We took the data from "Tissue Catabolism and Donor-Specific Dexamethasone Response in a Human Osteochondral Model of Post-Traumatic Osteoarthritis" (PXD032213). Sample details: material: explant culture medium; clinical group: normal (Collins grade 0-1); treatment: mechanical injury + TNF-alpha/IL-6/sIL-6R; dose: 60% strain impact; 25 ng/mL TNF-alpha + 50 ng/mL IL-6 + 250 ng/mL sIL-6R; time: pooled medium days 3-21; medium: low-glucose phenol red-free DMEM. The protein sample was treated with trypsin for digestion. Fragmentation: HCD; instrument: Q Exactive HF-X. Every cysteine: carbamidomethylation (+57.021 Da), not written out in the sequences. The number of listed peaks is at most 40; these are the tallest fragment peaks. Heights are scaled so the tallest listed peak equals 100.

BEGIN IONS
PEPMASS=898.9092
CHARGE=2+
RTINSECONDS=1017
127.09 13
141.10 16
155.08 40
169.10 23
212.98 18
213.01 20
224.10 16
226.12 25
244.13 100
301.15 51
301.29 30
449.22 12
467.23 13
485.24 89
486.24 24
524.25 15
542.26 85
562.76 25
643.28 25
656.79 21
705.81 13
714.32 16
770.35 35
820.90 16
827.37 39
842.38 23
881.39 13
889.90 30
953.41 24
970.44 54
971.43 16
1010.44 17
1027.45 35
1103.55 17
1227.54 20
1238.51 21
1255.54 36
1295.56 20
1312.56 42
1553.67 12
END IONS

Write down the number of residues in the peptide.
The peptide is 20 residues long.

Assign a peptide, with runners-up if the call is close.
- QGDRGEAGAQGPMGPSGPAG [very strong]

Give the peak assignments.
244.13: y3 | 301.15: y4 | 485.24: y6 | 542.26: y7 | 770.35: y9 | 827.37: y10 | 643.28: b6 | 714.32: b7 | 842.38: b9 | 970.44: b10 | 1027.45: b11 | 562.76: b12^2 | 1255.54: b13 | 1312.56: b14 | 656.79: b14^2 | 1553.67: b17 | 226.12: y3-18 | 467.23: y6-18 | 524.25: y7-18 | 953.41: b10-17 | 1010.44: b11-17 | 1238.51: b13-17 | 1295.56: b14-17 | 889.90: prec-18^2 | 127.09: int(GP-28) | 141.10: int(PA-28) | 155.08: int(GP) | 169.10: int(PA)

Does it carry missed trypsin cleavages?
1 missed, following R4.

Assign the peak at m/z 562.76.
The ion at m/z 562.76 is b12^2, corresponding to the first 12 residues (QGDRGEAGAQGP), charge 2+.